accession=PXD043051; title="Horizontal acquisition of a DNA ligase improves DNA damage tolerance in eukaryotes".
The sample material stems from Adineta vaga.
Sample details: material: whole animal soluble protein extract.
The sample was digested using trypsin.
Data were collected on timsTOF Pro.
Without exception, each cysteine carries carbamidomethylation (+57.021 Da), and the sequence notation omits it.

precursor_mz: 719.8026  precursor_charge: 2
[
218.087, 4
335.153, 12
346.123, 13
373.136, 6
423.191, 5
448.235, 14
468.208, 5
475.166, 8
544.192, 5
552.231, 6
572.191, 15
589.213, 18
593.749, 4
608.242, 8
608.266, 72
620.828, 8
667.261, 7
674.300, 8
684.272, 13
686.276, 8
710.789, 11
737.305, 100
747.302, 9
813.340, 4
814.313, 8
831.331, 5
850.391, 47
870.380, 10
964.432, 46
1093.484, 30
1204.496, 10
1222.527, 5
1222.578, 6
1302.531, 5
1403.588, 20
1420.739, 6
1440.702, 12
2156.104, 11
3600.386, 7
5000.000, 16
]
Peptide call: TDEENLECLCR [near certain]
Mods: only the fixed ones
Calculated mass: 1437.5864 Da
Error: +2.9 ppm
Matched intensity: 72%
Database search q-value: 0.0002
Annotated peaks: 737.305: y5 | 608.266: y4 | 850.391: y6 | 964.432: y7 | 1093.484: y8 | 589.213: b5 | 572.191: b5-NH3 | 448.235: y3 | 684.272: b6-H2O | 346.123: b3 | 335.153: y2 | 710.789: prec-H2O++ | 1204.496: y9-H2O | 475.166: b4 | 814.313: b7-NH3 | 373.136: int(EEN) | 831.331: b7 | 1222.527: y9 | 813.340: b7-H2O